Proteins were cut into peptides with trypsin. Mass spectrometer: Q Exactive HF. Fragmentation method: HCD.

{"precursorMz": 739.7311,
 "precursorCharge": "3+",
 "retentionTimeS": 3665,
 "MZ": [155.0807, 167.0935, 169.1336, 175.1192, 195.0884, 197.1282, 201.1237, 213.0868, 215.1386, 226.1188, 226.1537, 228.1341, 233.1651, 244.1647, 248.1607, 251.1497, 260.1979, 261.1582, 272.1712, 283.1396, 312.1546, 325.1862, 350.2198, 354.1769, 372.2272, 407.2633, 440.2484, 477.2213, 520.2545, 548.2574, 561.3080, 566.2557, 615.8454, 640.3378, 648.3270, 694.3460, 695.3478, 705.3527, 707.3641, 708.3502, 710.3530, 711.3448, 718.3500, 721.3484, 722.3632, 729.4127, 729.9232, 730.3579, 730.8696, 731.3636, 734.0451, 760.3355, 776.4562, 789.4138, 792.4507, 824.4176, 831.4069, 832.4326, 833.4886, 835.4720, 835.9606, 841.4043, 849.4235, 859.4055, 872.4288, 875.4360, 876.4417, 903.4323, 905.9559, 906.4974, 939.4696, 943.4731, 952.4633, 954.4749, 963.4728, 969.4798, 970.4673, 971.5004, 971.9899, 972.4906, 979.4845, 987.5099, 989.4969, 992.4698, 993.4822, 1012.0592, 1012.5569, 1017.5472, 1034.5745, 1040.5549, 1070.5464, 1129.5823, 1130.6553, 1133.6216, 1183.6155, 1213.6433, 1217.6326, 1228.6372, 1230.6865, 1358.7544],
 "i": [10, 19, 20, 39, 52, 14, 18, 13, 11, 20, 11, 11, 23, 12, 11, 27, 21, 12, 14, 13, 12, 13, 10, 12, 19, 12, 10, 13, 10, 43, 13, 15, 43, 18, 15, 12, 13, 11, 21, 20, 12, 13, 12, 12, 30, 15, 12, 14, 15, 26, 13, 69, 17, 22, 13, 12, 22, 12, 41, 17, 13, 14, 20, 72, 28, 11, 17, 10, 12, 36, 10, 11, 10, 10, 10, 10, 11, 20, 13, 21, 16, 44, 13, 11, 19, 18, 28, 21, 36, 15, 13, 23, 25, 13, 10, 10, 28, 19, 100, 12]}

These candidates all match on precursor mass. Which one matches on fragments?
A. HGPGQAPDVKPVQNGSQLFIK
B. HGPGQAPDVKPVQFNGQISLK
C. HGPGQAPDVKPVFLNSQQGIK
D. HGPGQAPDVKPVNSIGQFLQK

Answer: A

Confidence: secure
Interpreted peaks: y11 1230.6865, b9 859.4055, b8 760.3355, b2 195.0884, b10 987.5099, b6 548.2574, y11++ 615.8454, y8 906.4974, y9 1034.5745, y19++ isotope 1012.5569, internal-LF-CO 233.1651, a9 831.4069, y9-NH3 1017.5472, y2 260.1979, internal-PV-CO 169.1336, b17++ 849.4235, a2 167.0935, y19++ 1012.0592, y15++ 835.4720, b19++ 979.4845, y20++ 1040.5549, internal-PGQAPD 566.2557, b9-H2O 841.4043, internal-PV 197.1282, internal-PD 213.0868, precursor-NH3+++ 734.0451, y7 792.4507, y10 1133.6216, b5 477.2213, internal-PGQ 283.1396, internal-PVQ 325.1862, internal-LF 261.1582, y3 407.2633, y12 1358.7544, b18++ 905.9559, internal-PGQA 354.1769, internal-PDV 312.1546, b10-NH3 970.4673, internal-KP 226.1537, internal-VQ 228.1341, y11-NH3 1213.6433, internal-PDVK 440.2484, b10-H2O 969.4798, internal-GP 155.0807, b12 1183.6155